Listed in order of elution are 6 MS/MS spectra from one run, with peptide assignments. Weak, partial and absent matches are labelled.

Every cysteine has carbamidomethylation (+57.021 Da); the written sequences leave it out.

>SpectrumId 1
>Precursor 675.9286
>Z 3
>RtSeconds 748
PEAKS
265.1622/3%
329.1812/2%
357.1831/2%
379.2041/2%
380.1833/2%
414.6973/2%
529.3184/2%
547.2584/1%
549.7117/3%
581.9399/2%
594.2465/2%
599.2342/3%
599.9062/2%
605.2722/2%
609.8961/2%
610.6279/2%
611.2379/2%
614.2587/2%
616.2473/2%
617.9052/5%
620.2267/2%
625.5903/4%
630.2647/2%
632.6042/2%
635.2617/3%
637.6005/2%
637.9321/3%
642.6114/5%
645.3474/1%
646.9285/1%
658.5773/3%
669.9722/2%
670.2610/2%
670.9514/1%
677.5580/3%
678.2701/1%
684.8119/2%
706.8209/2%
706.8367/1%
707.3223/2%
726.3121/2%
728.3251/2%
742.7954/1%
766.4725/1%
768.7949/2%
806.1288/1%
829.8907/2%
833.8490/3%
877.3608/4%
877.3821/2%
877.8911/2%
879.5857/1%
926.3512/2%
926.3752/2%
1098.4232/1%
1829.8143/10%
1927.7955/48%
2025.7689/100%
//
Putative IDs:
  SSSIS[Phospho]EEKGDS[Phospho]DDEKPR | likely
  SSS[Phospho]ISEEKGDS[Phospho]DDEKPR | unlikely
Localization is not certain.
What each peak is (best match): 265.16 is y4 2+ | 357.18 is b4-H2O | 380.18 is y6 2+ | 414.70 is y7-H3PO4 2+ | 529.32 is y4 | 549.71 is y9 2+ | 617.91 is y15 3+ | 670.26 is precursor-NH3 3+ | 678.27 is y11 2+ | 742.80 is y12 2+ | 833.85 is y14-H3PO4 2+ | 877.36 is b16-H3PO4 2+ | 926.35 is y7 | 1098.42 is y9 | 2025.77 is precursor

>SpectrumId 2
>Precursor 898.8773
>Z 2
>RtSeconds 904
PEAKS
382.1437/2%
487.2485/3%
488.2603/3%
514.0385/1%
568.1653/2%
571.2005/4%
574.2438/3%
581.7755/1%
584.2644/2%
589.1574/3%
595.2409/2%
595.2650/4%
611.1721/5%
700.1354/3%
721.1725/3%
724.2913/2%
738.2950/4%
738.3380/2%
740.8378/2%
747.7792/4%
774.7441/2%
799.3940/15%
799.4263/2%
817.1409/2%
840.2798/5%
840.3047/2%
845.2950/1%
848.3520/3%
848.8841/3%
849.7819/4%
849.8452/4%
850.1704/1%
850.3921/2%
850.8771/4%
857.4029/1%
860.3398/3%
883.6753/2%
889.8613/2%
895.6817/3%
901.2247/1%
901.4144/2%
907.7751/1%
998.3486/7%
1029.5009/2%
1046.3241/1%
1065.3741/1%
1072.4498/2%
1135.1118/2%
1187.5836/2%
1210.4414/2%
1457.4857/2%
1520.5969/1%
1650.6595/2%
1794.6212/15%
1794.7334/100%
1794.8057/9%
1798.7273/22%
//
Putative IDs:
  AEGDS[Phospho]AGTAGTPGGTPAGDK | possible
  AEGDSAGT[Phospho]AGTPGGTPAGDK | unlikely
  AEGDSAGTAGT[Phospho]PGGTPAGDK | unlikely
Localization is not certain.
What each peak is (best match): 487.25 is y5 | 611.17 is b6 | 799.39 is y9 | 840.28 is b9 | 889.86 is precursor-H2O 2+ | 998.35 is b11

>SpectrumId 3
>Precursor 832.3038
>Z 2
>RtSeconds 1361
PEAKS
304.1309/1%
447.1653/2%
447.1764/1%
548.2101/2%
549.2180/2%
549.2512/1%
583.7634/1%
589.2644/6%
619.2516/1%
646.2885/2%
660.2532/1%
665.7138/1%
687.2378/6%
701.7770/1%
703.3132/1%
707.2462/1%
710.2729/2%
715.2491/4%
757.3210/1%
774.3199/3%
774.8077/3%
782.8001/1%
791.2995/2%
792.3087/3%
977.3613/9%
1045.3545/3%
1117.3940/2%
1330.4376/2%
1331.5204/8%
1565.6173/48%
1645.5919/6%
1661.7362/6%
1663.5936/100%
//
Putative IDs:
  FSVS[Phospho]GEGEGDATY[Phospho]GK | confident
What each peak is: 447.17 is y3 | 548.21 is y4 | 589.26 is b6-H3PO4 | 619.25 is y5 | 646.29 is b7-H3PO4 | 665.71 is y12 2+ | 687.24 is b6 | 715.25 is y13 2+ | 791.30 is y7 | 977.36 is y9 | 1045.35 is b10 | 1330.44 is y12 | 1331.52 is y13-H3PO4 | 1663.59 is precursor

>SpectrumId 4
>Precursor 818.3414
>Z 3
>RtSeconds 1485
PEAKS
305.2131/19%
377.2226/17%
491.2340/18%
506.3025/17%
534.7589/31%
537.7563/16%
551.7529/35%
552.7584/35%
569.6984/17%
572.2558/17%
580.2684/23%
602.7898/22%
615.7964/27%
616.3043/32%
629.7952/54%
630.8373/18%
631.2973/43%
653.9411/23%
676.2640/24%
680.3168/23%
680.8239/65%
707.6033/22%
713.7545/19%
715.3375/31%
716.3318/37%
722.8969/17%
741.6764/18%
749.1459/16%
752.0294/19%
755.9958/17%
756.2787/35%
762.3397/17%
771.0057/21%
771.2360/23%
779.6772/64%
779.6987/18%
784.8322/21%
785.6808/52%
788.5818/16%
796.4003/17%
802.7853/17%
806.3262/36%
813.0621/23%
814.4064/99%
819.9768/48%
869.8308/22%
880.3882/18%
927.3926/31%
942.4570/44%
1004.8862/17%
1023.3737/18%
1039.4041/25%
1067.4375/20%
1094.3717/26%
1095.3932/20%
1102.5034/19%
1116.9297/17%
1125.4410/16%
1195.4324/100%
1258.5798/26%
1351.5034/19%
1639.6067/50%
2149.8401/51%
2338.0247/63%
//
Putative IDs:
  RQDSDLVQCGVTS[Phospho]PSS[Phospho]AEATGK | unlikely
  RQDSDLVQCGVTS[Phospho]PS[Phospho]SAEATGK | unlikely
  RQDSDLVQCGVTSPS[Phospho]S[Phospho]AEATGK | unlikely
Localization is not certain.
What each peak is (best match): 551.75 is b9 2+ | 580.27 is b10 2+ | 629.80 is b11 2+ | 676.26 is y13 2+ | 680.32 is b12 2+ | 715.34 is b6 | 756.28 is y14 2+ | 785.68 is precursor-H3PO4 3+ | 796.40 is b7-H2O | 814.41 is b7 | 869.83 is y16 2+ | 927.39 is y9 | 942.46 is b8 | 1039.40 is b18 2+ | 1094.37 is y10 | 1102.50 is b9 | 1116.93 is b20-NH3 2+ | 1125.44 is b20 2+ | 1195.43 is y11 | 1258.58 is b11 | 1351.50 is y13 | 1639.61 is y15

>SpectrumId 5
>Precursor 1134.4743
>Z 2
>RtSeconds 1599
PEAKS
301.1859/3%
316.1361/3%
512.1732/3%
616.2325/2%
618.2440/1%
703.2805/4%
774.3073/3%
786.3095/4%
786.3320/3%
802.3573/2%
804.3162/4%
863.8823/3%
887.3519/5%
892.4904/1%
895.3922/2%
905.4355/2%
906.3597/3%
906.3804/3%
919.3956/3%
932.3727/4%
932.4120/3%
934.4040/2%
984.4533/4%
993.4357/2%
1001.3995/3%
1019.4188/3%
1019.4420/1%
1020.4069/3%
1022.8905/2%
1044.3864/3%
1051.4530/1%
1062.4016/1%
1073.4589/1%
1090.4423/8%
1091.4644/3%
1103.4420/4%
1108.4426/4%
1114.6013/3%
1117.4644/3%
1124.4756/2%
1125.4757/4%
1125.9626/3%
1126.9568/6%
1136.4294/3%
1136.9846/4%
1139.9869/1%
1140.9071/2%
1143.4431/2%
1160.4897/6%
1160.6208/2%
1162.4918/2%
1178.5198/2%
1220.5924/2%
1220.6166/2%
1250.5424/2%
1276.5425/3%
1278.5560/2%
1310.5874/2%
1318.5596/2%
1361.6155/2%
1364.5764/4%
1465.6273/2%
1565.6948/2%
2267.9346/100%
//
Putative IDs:
  DWENASTTSSVASGTEY[Phospho]TGPK | confident
What each peak is: 301.19 is y3 | 616.23 is b5 | 703.28 is b6 | 774.31 is y6 | 786.31 is b7-H2O | 804.32 is b7 | 887.35 is b8-H2O | 919.40 is y18 2+ | 932.37 is y8 | 1001.40 is y9-H2O | 1019.42 is y9 | 1062.40 is b10-NH3 | 1090.44 is y10 | 1125.48 is precursor-H2O 2+ | 1125.96 is precursor-NH3 2+ | 1160.49 is b11-H2O | 1276.54 is y12 | 1318.56 is b13-H2O | 1565.69 is y15 | 2267.93 is precursor

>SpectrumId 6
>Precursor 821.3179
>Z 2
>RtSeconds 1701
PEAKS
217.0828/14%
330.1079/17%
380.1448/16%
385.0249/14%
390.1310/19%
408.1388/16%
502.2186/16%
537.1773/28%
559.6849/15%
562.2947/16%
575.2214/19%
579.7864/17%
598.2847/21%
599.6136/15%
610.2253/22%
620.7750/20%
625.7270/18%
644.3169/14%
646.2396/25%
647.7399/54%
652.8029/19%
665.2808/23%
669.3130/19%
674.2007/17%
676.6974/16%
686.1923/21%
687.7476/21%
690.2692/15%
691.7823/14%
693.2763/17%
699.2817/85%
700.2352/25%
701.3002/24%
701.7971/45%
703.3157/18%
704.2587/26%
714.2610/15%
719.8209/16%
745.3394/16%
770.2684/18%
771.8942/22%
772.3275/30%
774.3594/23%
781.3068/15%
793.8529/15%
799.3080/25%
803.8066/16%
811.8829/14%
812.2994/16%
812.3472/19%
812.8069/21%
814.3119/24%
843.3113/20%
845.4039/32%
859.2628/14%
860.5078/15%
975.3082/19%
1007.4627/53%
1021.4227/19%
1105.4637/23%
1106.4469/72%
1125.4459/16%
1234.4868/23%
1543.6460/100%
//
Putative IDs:
  DEYEYVS[Phospho]DDGELK | probable
What each peak is: 217.08 is a2 | 380.14 is a3 | 390.13 is b3-H2O | 408.14 is b3 | 537.18 is b4 | 690.27 is y11-H2O 2+ | 699.28 is y11 2+ | 700.24 is b5 | 745.34 is y7-H3PO4 | 772.33 is precursor-H3PO4 2+ | 781.31 is b6-H2O | 799.31 is b6 | 812.30 is precursor-H2O 2+ | 812.81 is precursor-NH3 2+ | 843.31 is y7 | 1007.46 is y9-H3PO4 | 1105.46 is y9 | 1234.49 is y10

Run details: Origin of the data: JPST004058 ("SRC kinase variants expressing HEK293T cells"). Origin (species): Homo sapiens. Conditions of this sample: strain: HEK293T; material: cell lysate; extract: TiO2 phosphopeptide enrichment. The peptides come from proteins digested with trypsin.